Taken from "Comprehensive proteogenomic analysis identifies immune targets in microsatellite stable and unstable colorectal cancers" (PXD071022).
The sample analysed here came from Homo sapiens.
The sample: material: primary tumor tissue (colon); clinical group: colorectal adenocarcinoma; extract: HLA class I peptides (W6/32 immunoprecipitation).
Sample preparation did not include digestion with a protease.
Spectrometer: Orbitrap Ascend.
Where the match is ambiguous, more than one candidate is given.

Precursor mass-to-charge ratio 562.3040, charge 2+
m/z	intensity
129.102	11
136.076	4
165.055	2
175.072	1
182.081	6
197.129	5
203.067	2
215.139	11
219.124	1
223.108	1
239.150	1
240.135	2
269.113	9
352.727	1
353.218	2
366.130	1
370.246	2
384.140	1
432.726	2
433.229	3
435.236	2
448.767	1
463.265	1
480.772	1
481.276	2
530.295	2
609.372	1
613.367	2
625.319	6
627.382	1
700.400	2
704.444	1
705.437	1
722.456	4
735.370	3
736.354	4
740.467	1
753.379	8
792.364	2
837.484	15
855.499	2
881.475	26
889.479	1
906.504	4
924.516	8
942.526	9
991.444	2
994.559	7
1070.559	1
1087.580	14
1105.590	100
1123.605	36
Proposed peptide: EIKQKIDSY
P(correct): 0.99
Mods: none
Elemental formula: C50H82N12O17
Monoisotopic mass: 1122.5921 Da
Error: +1.2 ppm
Share of listed intensity explained: 51%
Bond coverage: 8 of 8
Taxon: Homo sapiens
Order not shown by the fragments: none
What each peak is:
1123.605 prec
881.475 y7
837.484 b7-H2O
215.139 a2
269.113 y2
942.526 b8
924.516 b8-H2O
753.379 y6
994.559 y8
182.081 y1
625.319 y5
736.354 y6-NH3
722.456 b6-H2O
136.076 Y immonium
735.370 y6-H2O
855.499 b7
481.276 b4-H2O
353.218 b3-H2O
432.726 y7-NH3 2+
370.246 int. IKQ
609.372 b5-H2O
366.130 y3-H2O
740.467 b6
384.140 y3
627.382 b5